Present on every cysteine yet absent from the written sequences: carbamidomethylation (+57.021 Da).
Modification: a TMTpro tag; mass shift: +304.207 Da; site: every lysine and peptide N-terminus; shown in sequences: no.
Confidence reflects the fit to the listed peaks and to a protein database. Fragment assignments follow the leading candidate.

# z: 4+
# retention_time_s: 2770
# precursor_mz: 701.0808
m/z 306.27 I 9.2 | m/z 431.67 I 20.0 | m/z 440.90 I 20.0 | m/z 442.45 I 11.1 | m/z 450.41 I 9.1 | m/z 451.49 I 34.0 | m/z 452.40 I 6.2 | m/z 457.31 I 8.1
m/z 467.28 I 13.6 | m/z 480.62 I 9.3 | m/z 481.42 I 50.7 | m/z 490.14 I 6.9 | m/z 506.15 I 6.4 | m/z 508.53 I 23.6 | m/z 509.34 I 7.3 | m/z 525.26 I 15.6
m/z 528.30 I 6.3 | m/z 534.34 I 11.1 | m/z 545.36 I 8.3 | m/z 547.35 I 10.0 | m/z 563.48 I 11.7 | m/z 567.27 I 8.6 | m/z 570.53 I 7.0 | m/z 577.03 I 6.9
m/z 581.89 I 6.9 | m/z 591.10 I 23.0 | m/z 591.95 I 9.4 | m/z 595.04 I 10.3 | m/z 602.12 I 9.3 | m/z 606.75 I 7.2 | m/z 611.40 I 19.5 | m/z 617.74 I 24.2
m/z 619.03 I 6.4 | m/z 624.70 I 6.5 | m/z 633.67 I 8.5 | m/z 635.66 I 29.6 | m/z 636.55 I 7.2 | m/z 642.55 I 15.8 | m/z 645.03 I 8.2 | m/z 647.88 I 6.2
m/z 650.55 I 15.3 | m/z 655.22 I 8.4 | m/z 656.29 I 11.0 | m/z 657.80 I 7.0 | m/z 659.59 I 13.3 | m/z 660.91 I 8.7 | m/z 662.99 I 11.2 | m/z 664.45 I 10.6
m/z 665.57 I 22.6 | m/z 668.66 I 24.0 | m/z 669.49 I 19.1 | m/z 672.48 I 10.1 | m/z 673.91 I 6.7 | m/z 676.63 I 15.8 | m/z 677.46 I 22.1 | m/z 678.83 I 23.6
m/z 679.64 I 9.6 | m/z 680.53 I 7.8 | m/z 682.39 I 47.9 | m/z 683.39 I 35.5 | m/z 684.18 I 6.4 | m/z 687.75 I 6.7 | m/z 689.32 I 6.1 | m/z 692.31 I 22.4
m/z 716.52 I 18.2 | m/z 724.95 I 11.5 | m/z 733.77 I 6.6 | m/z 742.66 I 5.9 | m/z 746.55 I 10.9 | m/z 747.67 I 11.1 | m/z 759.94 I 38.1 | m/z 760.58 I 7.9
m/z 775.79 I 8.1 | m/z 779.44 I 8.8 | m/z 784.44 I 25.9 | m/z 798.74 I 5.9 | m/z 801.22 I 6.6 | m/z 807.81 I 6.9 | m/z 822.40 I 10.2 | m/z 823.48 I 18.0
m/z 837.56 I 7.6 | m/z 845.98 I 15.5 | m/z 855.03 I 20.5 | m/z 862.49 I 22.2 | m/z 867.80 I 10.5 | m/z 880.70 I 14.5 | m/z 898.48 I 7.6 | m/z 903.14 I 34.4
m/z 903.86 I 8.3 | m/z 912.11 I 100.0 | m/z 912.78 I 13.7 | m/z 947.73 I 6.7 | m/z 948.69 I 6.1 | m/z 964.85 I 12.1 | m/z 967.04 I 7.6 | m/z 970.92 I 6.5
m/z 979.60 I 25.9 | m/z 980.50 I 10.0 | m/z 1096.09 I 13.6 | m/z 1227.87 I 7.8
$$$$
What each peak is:
451.49: y1
567.27: b2
595.04: y6++
611.40: y2
642.55: b8++
659.59: y7++
664.45: b3-H2O
682.39: b3
716.52: y8++
759.94: y9++
779.44: b4
855.03: y10++
862.49: b5-H2O
903.14: y11-H2O++
912.11: y11++
967.04: b13++
979.60: b6
980.50: b6 13C
1096.09: b15++
Candidates, best first: {"M[Oxidation]DDPTVNW[Trp->Kynurenin]SNERYEECK": "90%"}
Mods: oxidation on M1 and oxidation to kynurenine on W8
Elemental formula: C105[13C]14H183N27[15N]4O42S2
Monoisotopic mass: 2800.2929 Da
Precursor mass error: +0.4 ppm
Matched intensity: 32%
Backbone bonds with an ion: 12 of 16
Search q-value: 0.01
Protein's organism: Homo sapiens
Measured neutral mass: 2800.294 Da

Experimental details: The material is from Homo sapiens. Sample conditions: strain: HEK293T; material: cell lysate, soluble fraction after heating; treatment: thermal gradient 42-62 °C (PISA). The digesting enzyme was trypsin. These are CID spectra acquired on Orbitrap Eclipse. Fragment masses are of low resolution, good to about 0.5 m/z.